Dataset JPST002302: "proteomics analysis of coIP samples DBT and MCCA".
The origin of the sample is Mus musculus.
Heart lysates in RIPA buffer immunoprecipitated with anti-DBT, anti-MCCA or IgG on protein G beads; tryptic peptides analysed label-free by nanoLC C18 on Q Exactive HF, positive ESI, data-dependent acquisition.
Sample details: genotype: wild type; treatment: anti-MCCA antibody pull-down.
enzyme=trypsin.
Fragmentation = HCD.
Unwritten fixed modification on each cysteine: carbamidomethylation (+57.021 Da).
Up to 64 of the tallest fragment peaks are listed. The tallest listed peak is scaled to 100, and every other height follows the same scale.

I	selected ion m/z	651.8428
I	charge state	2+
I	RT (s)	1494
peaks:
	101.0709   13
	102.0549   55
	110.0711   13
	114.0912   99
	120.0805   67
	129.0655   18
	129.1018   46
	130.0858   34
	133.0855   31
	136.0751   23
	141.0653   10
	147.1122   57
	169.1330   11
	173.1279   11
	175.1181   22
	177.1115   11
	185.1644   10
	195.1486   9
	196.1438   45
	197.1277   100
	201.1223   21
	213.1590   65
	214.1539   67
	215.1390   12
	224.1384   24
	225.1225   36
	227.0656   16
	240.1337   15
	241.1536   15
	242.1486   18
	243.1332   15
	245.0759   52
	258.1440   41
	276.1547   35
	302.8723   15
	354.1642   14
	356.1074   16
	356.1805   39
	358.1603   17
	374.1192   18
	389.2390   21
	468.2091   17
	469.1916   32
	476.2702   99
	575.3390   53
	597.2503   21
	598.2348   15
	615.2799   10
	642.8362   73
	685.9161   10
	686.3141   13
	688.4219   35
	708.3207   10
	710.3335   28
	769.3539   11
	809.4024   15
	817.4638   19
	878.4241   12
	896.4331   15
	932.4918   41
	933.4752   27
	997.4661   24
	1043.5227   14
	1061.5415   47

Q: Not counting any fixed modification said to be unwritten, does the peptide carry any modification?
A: Yes. Reportable: deamidation on Q10.

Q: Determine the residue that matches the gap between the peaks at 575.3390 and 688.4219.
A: The step is 113.0829; leucine or isoleucine (L/I) has residue mass 113.0841 and matches it.

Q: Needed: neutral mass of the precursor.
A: Mass (neutral) 1301.671 Da, computed as (m/z − 1.00728) × 2.

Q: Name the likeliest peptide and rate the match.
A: QLEDELVSLQ[Deamidated]K, probability 0.99

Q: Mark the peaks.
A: 476.27 y4+, 642.84 prec-H2O++, 214.15 a2+, 213.16 internal LV, 147.11 y1+, 102.05 E immonium, 575.34 y5+, 245.08 internal ED, 1061.54 y9+, 129.10 y1-H2O+, 932.49 y8+, 258.14 y2-H2O+, 225.12 b2-NH3+, 276.15 y2+, 688.42 y6+, 130.09 y1-NH3+, 469.19 b4-NH3+, 710.33 b6-H2O+, 224.14 b2-H2O+, 597.25 b5-H2O+, 201.12 internal SL, 389.24 y3+, 817.46 y7+, 374.12 internal EDE, 242.15 b2+, 468.21 b4-H2O+, 358.16 internal LED, 227.07 internal ED-H2O, 356.11 internal EDE-H2O, 896.43 b8-H2O+, 598.23 b5-NH3+, 243.13 internal LE, 809.40 b7-H2O+, 1043.52 y9-H2O+, 354.16 b3-NH3+, 101.07 a1+, 215.14 internal LE-CO, 173.13 internal SL-CO, 185.16 internal LV-CO

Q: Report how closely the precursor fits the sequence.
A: -0.3 ppm, based on a calculated m/z of 651.8430.

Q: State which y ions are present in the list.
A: y1, y2, y3, y4, y5, y6, y7, y8 and y9.